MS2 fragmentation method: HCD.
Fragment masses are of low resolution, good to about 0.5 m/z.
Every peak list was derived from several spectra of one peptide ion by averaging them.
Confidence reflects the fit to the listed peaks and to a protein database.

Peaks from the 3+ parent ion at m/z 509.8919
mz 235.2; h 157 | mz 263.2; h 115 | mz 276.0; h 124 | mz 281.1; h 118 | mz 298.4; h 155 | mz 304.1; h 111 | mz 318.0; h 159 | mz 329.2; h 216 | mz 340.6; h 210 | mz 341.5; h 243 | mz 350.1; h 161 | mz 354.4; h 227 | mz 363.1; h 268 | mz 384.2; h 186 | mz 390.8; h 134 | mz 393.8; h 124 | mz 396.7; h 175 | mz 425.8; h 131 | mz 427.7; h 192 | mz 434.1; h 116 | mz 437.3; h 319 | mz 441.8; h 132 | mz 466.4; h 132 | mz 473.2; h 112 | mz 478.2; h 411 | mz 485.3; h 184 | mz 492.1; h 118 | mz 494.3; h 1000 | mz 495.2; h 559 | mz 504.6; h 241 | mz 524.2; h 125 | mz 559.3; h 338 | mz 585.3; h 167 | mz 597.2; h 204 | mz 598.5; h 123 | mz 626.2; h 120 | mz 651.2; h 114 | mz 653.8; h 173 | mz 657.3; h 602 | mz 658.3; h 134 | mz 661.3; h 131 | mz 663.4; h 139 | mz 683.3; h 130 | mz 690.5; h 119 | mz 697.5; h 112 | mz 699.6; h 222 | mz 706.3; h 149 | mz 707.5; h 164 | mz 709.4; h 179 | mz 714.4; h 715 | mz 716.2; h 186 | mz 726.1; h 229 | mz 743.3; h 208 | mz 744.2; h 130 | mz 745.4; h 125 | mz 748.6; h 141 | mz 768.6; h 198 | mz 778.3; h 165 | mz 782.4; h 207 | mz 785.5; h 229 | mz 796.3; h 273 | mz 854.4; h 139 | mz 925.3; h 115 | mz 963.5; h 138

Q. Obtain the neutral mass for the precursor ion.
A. The expression (m/z − 1.00728) × 3 evaluates to 1526.654 Da.

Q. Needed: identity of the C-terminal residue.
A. Arginine, written R.

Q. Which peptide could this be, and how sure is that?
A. QNHDFTAGYGFDR
Reliability: 0.99

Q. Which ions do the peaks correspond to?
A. y(3)+ 437.3; y(4)+ 494.3; y(5)+ 657.3; y(6)+ 714.4; y(7)+ 785.5; b(6)+ 743.3; b(4)-NH3+ 478.2; y(5)+ M+1 658.3; b(6)+ M+1 744.2

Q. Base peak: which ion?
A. The peak at m/z 494.3 is assigned to y(4)+, which represents the last 4 residues (GFDR), charge 1+.

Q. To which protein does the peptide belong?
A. Colicin I receptor (cirA, P17315), residues 247 to 259.

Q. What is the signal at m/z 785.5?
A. At m/z 785.5: y(7)+, corresponding to the last 7 residues (AGYGFDR), charge 1+.

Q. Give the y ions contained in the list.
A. y3, y4, y5, y6 and y7.